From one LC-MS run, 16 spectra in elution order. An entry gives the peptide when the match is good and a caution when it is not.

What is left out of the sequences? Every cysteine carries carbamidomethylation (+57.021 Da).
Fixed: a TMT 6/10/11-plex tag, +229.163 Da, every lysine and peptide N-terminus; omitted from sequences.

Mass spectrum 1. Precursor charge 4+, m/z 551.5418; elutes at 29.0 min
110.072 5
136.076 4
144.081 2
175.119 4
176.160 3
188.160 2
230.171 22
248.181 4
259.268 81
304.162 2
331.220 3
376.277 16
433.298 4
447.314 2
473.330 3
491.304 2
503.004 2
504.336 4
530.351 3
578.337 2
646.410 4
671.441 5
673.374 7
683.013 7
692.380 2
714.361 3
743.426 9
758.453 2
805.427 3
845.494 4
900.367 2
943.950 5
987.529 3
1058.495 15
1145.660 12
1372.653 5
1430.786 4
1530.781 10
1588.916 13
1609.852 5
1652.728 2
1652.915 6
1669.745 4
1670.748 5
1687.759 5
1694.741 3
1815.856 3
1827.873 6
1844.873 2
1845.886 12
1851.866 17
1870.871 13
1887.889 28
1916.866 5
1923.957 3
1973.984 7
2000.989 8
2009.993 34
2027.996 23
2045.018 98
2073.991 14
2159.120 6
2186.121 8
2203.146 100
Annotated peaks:
  376.277 y1
  491.304 y2
  578.337 y3
  692.380 y4
  1058.495 y7
  1530.781 y9
  673.374 b4
  1145.660 b6
  1827.873 b12
  530.351 a3
  2203.146 precursor
  230.171 tag ion
Best candidate: NTLDKDNTENSDK with a sodium ion in place of a proton (+21.982 Da) (unlocalised)
ID confidence: toss-up

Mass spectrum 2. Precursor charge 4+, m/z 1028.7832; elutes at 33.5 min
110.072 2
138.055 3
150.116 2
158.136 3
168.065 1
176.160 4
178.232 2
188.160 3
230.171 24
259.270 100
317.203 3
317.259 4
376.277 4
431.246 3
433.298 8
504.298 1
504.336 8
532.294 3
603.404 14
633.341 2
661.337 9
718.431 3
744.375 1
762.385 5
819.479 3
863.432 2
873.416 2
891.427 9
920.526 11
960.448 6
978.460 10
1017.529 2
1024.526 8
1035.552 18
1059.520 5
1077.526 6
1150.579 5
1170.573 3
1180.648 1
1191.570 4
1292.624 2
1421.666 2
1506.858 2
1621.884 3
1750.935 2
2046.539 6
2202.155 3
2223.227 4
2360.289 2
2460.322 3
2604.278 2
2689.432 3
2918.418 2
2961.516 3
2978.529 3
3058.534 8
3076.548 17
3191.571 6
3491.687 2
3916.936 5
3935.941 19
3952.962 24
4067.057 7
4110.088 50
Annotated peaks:
  376.277 y1
  433.298 y2
  504.336 y3
  603.404 y4
  718.431 y5
  819.479 y6
  920.526 y7
  1035.552 y8
  1150.579 y9
  1621.884 y11
  1750.935 y12
  2460.322 y16
  2689.432 y18
  317.203 b1
  431.246 b2
  532.294 b3
  661.337 b4
  762.385 b5
  891.427 b6
  978.460 b7
  1077.526 b8
  1191.570 b9
  1292.624 b10
  1421.666 b11
  744.375 b5-H2O
  873.416 b6-H2O
  960.448 b7-H2O
  1059.520 b8-H2O
  3058.534 b21-NH3
  504.298 a3
  633.341 a4
  863.432 a6
  4110.088 precursor
  110.072 H immonium
  230.171 tag ion
Best candidate: SNTETESVNTETQTHNKENKN[Deamidated]DTTDVAGK with an M+2 precursor
ID confidence: likely
Alternatives: SNTETESVNTETQTHNKEN[Deamidated]KNDTTDVAGK with an M+2 precursor (long shot)

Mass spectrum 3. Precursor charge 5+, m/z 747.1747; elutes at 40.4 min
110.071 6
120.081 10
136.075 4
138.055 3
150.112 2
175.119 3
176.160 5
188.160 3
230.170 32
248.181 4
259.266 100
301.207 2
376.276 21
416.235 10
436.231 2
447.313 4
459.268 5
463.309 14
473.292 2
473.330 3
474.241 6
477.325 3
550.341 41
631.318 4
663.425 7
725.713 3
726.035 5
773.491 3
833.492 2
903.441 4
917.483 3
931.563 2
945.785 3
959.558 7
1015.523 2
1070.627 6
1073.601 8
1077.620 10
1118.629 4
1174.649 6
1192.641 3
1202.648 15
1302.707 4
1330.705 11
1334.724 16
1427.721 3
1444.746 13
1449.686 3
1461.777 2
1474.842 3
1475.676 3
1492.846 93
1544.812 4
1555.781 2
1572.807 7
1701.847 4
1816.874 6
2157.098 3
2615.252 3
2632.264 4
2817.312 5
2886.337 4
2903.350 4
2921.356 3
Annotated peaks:
  376.276 y1
  463.309 y2
  550.341 y3
  663.425 y4
  474.241 b2
  959.558 b4
  1073.601 b5
  1202.648 b6
  1330.705 b7
  1444.746 b8
  1572.807 b9
  1701.847 b10
  1816.874 b11
  2632.264 b16
  2921.356 b19
  1427.721 b8-NH3
  1555.781 b9-NH3
  2615.252 b16-NH3
  2817.312 b18-NH3
  2903.350 b19-H2O
  931.563 a4
  1174.649 a6
  1302.707 a7
  1544.812 a9
  120.081 F immonium
  230.170 tag ion
Best candidate: EDQKNEQNQEDNNDKDSN[Deamidated]SFISSK with an M+1 precursor
ID confidence: toss-up
Alternatives: EDQKNEQNQEDN[Deamidated]NDKDSNSFISSK with an M+1 precursor (long shot)

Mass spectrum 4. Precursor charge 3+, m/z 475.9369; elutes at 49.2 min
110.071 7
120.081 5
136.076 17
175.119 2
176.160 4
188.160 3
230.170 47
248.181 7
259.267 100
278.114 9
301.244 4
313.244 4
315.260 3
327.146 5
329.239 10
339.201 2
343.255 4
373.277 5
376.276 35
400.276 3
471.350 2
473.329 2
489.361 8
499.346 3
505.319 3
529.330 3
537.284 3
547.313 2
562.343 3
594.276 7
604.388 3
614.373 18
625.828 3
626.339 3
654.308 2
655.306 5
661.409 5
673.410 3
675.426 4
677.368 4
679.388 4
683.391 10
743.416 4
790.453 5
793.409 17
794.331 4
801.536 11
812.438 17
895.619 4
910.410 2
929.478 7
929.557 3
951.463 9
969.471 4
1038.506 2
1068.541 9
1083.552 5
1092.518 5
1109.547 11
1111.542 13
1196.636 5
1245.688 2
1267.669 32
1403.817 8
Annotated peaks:
  376.276 y1
  683.391 y4
  812.438 y5
  1083.552 y8
  343.255 b1
  400.276 b2
  499.346 b3
  614.373 b4
  743.416 b5
  951.463 b7
  315.260 a1
  471.350 a3
  230.170 tag ion
Best candidate: LGVDEADVK with a sodium ion in place of a proton (+21.982 Da) (unlocalised)
ID confidence: very likely

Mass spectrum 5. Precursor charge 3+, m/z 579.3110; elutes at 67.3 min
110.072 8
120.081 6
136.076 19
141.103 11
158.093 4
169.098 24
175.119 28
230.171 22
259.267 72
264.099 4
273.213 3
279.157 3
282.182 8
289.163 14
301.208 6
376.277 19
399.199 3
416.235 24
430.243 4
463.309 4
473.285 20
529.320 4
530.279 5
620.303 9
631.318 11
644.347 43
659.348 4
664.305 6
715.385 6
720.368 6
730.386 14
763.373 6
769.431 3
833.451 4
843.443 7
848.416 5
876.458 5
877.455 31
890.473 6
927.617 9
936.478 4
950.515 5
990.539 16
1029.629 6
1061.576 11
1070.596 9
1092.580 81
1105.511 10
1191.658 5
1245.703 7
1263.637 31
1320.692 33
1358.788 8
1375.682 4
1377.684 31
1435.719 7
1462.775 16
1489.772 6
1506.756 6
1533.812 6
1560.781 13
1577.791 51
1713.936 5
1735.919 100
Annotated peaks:
  175.119 y1
  473.285 y4
  1092.580 y10
  1320.692 y12
  1435.719 y13
  301.208 b1
  416.235 b2
  529.320 b3
  644.347 b4
  715.385 b5
  843.443 b6
  1263.637 b10
  1377.684 b11
  158.093 y1-NH3
  664.305 y6-NH3
  763.373 y7-NH3
  876.458 y8-NH3
  273.213 a1
  1735.919 precursor
  230.171 tag ion
Best candidate: ADLDAQLVADNIAR and a sodium ion in place of a proton (+21.982 Da), position not fixed by the fragments
ID confidence: very likely

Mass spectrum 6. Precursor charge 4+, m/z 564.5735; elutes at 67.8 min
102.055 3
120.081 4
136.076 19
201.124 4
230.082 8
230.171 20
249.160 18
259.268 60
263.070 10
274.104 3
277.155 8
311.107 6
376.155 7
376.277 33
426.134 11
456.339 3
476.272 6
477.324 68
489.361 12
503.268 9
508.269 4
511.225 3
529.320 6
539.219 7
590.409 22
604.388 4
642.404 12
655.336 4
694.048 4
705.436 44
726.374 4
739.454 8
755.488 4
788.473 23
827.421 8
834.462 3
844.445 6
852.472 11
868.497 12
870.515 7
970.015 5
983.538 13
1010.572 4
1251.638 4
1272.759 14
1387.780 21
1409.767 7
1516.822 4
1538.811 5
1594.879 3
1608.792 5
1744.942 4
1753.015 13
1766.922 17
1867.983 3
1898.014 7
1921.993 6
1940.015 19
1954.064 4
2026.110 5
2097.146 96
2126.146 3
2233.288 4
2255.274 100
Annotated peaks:
  376.277 y1
  489.361 y2
  604.388 y3
  868.497 y5
  1753.015 y11
  503.268 b3
  1272.759 b8
  1387.780 b9
  1538.811 b10
  1766.922 b12
  2255.274 precursor
  230.171 tag ion
Best candidate: ASDVVKVDDELDLK, carrying a sodium ion in place of a proton (+21.982 Da) at an undetermined site
ID confidence: very likely

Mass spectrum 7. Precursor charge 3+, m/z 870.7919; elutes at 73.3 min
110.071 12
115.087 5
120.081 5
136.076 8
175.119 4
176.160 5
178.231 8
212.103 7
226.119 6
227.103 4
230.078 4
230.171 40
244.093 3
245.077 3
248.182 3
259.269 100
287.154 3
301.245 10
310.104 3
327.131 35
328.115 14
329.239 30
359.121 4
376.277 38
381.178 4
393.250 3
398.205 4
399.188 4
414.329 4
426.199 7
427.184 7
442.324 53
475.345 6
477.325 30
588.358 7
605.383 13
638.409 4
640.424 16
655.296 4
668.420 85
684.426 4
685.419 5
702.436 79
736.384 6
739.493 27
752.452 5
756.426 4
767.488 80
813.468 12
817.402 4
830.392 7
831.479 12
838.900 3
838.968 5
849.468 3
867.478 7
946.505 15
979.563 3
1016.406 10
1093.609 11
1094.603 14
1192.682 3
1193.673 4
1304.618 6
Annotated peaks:
  376.277 y1
  477.325 y2
  605.383 y3
  702.436 y4
  831.479 y5
  946.505 y6
  1304.618 y9
  329.239 b1
  442.324 b2
  668.420 b4
  767.488 b5
  979.563 b7
  1094.603 b8
  1193.673 b9
  588.358 y3-NH3
  684.426 y4-H2O
  813.468 y5-H2O
  301.245 a1
  414.329 a2
  640.424 a4
  739.493 a5
  226.119 internal PQ
  227.103 internal PE
  230.078 internal DN
  244.093 internal NE
  245.077 internal ED
  328.115 internal PN[Deamidated]D
  359.121 internal DNE
  427.184 internal VPN[Deamidated]D
  655.296 internal PN[Deamidated]DVID
  230.171 tag ion
Best candidate: VLPEVPN[Deamidated]DVIDNEDEPQTK
ID confidence: very likely
Alternatives: VLPEVPNDVIDNEDEPQTK with an M+1 precursor (long shot)
Deamidation and a 13C precursor both add about 1 Da.
Elemental formula: C108[13C]8H186N24[15N]2O41; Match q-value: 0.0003

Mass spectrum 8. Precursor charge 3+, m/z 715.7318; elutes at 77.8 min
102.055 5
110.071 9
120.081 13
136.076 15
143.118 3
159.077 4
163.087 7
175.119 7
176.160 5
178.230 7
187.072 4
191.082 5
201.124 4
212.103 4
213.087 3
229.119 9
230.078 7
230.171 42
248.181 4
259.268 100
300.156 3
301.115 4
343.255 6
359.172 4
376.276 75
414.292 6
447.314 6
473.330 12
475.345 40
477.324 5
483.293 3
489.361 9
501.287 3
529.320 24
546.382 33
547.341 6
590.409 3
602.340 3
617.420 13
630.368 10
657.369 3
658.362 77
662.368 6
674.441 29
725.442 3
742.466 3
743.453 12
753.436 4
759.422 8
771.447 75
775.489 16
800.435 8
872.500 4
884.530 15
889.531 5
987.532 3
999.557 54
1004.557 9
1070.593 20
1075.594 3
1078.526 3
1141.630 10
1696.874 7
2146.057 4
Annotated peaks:
  376.276 y1
  475.345 y2
  546.382 y3
  617.420 y4
  674.441 y5
  775.489 y6
  889.531 y7
  1004.557 y8
  1075.594 y9
  343.255 b1
  414.292 b2
  529.320 b3
  658.362 b4
  771.447 b5
  884.530 b6
  999.557 b7
  1070.593 b8
  1141.630 b9
  872.500 y7-NH3
  987.532 y8-NH3
  753.436 b5-H2O
  630.368 a4
  743.453 a5
  159.077 internal TG
  187.072 internal AN[Deamidated]
  201.124 internal LD-CO
  229.119 internal LD
  230.078 internal N[Deamidated]N
  300.156 internal LDA
  301.115 internal AN[Deamidated]N
  102.055 E immonium
  230.171 tag ion
Best candidate: LAN[Deamidated]EILDAAN[Deamidated]NTGAAVK
ID confidence: very likely
Alternatives: LAN[Deamidated]EILDAANN[Deamidated]TGAAVK (long shot)
The fragments leave the site open.
Elemental formula: C87[13C]8H159N21[15N]2O32; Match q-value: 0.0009

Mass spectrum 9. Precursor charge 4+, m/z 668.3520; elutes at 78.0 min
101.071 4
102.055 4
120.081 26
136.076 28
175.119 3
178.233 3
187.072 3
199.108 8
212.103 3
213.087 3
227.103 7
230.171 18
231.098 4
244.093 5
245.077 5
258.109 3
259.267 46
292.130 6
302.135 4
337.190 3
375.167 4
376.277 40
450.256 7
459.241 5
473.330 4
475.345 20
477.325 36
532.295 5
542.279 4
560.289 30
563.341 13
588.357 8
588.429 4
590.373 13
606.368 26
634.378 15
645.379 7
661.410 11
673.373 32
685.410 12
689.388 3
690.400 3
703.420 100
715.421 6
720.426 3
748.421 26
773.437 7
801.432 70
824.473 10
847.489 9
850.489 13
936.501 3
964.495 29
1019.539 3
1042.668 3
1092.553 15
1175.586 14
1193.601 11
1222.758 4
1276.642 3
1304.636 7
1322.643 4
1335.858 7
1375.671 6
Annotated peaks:
  376.277 y1
  475.345 y2
  590.373 y3
  661.410 y4
  824.473 y5
  450.256 b2
  563.341 b3
  634.378 b4
  748.421 b5
  847.489 b6
  1019.539 b8
  720.426 a5
  101.071 Q immonium
  136.076 Y immonium
  230.171 tag ion
Best candidate: GYLANVN[Deamidated]GQQDIQDVYADVK with an M+1 precursor
ID confidence: very likely
Elemental formula: C112[13C]8H187N27[15N]2O39

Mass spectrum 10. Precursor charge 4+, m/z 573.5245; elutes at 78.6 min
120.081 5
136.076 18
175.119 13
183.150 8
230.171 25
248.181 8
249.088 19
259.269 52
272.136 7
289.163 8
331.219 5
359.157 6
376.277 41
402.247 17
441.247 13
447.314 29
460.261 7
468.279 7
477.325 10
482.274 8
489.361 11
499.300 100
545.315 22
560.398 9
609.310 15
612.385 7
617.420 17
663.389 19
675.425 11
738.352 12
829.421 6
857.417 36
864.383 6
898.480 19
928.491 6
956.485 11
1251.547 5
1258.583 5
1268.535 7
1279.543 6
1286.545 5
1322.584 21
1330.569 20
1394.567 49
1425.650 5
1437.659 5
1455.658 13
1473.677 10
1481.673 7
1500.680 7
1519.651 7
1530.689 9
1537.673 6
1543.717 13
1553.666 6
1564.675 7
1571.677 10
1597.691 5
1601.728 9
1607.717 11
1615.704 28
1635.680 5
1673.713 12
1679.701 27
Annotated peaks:
  175.119 y1
  289.163 y2
  402.247 y3
  499.300 y4
  612.385 y5
  545.315 b3
  1279.543 b9
  1394.567 b10
  1564.675 b12
  1679.701 b13
  272.136 y2-NH3
  482.274 y4-NH3
  1330.569 b10-CH4SO
  1500.680 b12-CH4SO
  1615.704 b13-CH4SO
  1251.547 a9
  136.076 Y immonium
  230.171 tag ion
Best candidate: LSDM[Oxidation]GYTVEDLGDIPINR, carrying a calcium ion in place of two protons (+37.947 Da) at an undetermined site
ID confidence: very likely

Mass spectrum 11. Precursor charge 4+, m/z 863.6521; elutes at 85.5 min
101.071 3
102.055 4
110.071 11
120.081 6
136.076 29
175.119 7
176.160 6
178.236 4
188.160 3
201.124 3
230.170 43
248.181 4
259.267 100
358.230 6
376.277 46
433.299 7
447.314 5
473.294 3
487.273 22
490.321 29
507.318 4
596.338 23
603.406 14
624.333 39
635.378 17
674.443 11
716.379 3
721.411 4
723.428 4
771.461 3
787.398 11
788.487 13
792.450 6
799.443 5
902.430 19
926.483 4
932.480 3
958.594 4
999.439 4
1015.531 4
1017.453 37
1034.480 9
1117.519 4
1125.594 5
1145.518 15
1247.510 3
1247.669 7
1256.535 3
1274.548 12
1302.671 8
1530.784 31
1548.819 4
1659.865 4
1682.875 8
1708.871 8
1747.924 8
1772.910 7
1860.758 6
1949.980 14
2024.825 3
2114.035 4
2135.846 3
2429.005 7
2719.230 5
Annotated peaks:
  376.277 y1
  490.321 y2
  603.406 y3
  674.443 y4
  788.487 y5
  958.594 y7
  358.230 b1
  487.273 b2
  624.333 b3
  787.398 b4
  1247.510 b18(2+)
  473.294 y2-NH3
  771.461 y5-NH3
  1772.910 y14-NH3
  999.439 b6-NH3
  596.338 a3
  101.071 Q immonium
  102.055 E immonium
  110.071 H immonium
  136.076 Y immonium
  230.170 tag ion
Best candidate: QEHYNDQEYSDAQM[Oxidation]QLEDAVNALNK + an aluminium ion in place of three protons (+23.958 Da) (site open)
ID confidence: toss-up

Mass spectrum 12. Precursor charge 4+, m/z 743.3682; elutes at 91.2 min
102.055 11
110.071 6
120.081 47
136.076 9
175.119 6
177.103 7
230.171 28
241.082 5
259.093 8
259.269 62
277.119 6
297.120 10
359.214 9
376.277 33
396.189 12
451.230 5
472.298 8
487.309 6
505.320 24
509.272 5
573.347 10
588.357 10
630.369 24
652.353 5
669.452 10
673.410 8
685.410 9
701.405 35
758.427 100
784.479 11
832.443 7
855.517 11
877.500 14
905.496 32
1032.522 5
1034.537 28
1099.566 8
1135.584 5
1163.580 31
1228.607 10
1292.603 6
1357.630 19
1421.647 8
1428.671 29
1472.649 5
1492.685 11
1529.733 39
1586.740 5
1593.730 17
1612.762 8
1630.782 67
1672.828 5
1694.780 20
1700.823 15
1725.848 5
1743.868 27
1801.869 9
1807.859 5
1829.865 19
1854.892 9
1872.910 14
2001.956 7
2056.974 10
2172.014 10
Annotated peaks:
  376.277 y1
  505.320 y2
  652.353 y3
  1292.603 y8
  1421.647 y9
  1492.685 y10
  1593.730 y11
  1694.780 y12
  359.214 b1
  472.298 b2
  573.347 b3
  630.369 b4
  701.405 b5
  758.427 b6
  905.496 b7
  1034.537 b8
  1163.580 b9
  2172.014 b18
  487.309 y2-H2O
  588.357 y3-CH4SO
  1099.566 y7-CH4SO
  1228.607 y8-CH4SO
  1529.733 y11-CH4SO
  1630.782 y12-CH4SO
  1743.868 y13-CH4SO
  1872.910 y14-CH4SO
  2001.956 y15-CH4SO
  673.410 a5
  877.500 a7
  1135.584 a9
  241.082 internal EE-H2O
  259.093 internal EE
  277.119 internal FE
  102.055 E immonium
  120.081 F immonium
  230.171 tag ion
Best candidate: ELTGAGFEELTTAEEVENFM[Oxidation]EK plus a sodium ion in place of a proton (+21.982 Da), site not determined
ID confidence: very likely

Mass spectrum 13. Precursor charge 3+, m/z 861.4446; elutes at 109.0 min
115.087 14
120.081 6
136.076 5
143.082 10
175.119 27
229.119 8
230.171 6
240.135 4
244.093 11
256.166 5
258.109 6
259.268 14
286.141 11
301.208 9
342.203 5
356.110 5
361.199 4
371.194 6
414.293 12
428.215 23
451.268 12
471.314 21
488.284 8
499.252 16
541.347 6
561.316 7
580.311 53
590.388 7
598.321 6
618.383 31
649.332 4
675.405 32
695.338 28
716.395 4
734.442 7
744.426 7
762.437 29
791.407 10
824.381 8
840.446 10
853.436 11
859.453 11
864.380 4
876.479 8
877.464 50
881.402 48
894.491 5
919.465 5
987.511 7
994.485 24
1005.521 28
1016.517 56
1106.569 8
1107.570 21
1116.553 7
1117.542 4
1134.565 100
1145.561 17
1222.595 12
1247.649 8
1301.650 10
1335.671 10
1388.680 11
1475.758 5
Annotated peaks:
  175.119 y1
  451.268 y3
  580.311 y4
  695.338 y5
  824.381 y6
  881.402 y7
  994.485 y8
  1107.570 y9
  1222.595 y10
  1335.671 y11
  853.436 y14(2+)
  301.208 b1
  414.293 b2
  471.314 b3
  618.383 b4
  675.405 b5
  762.437 b6
  877.464 b7
  1005.521 b8
  1134.565 b9
  1247.649 b10
  1475.758 b12
  864.380 y7-NH3
  744.426 b6-H2O
  859.453 b7-H2O
  987.511 b8-H2O
  1116.553 b9-H2O
  1117.542 b9-NH3
  590.388 a4
  734.442 a6
  1106.569 a9
  229.119 internal LD
  244.093 internal DQ
  258.109 internal QE
  342.203 internal ILD
  371.194 internal QEI
  120.081 F immonium
  136.076 Y immonium
  230.171 tag ion
Best candidate: ALGFGSDQEILDLIGEN[Deamidated]EYLR
ID confidence: near certain
Elemental formula: C112[13C]4H181N26[15N]O39; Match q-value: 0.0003

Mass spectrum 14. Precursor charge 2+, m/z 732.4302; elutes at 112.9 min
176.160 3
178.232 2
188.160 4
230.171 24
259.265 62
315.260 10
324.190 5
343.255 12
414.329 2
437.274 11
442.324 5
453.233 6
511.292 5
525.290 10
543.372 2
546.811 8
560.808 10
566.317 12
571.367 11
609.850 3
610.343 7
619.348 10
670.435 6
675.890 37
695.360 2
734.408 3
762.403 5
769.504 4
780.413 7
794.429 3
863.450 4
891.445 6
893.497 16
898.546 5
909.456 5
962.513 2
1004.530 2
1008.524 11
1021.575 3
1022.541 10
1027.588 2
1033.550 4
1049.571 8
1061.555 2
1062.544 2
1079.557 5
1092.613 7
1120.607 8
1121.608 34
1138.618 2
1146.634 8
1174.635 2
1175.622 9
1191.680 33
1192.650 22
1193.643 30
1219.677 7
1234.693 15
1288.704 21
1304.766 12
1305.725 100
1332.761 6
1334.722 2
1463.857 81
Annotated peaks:
  566.317 y5
  695.360 y6
  794.429 y7
  893.497 y8
  1022.541 y9
  1121.608 y10
  343.255 b1
  442.324 b2
  571.367 b3
  670.435 b4
  769.504 b5
  898.546 b6
  1049.571 b7
  1120.607 b8
  1219.677 b9
  1332.761 b10
  1004.530 y9-H2O
  315.260 a1
  414.329 a2
  543.372 a3
  1021.575 a7
  1092.613 a8
  1191.680 a9
  1304.766 a10
  1463.857 precursor
  230.171 tag ion
Best candidate: LVEVVEEAVII, carrying a sodium ion in place of a proton (+21.982 Da) at an undetermined site
ID confidence: very likely

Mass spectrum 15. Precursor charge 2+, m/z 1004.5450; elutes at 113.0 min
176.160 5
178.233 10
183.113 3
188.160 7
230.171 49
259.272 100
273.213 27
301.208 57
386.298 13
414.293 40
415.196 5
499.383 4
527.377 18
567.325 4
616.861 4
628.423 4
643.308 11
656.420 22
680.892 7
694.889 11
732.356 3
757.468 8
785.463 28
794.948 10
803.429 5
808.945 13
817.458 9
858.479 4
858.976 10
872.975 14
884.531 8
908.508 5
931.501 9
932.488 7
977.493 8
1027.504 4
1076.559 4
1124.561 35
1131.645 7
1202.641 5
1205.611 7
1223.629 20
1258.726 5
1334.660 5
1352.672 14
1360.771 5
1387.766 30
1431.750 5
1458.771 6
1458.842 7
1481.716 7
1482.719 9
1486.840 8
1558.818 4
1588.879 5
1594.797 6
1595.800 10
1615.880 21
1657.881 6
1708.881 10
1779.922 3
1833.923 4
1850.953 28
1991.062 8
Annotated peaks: no ion series assigned
Best candidate: none found

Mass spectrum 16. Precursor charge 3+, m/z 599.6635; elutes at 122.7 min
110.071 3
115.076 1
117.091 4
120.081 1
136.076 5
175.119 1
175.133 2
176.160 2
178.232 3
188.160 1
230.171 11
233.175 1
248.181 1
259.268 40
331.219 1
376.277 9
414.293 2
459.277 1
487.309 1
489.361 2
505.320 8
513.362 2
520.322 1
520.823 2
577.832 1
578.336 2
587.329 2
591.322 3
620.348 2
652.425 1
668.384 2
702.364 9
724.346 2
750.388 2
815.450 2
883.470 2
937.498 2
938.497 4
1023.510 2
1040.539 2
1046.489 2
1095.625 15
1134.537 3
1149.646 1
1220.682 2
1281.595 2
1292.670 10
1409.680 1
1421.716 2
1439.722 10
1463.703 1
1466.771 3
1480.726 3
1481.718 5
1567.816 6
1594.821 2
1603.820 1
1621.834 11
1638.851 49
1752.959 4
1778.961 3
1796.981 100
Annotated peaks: no ion series assigned
Best candidate: unassigned

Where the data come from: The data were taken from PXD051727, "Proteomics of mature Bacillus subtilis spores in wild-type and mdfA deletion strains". The sample comes from Bacillus subtilis PY79. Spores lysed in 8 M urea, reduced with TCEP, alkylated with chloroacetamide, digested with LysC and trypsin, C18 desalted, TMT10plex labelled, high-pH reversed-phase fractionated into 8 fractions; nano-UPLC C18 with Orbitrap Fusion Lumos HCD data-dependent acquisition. Experimental condition: strain: PY79; material: mature spores; extract: high pH reversed-phase peptide fraction; fraction: 2. Proteins were digested with trypsin.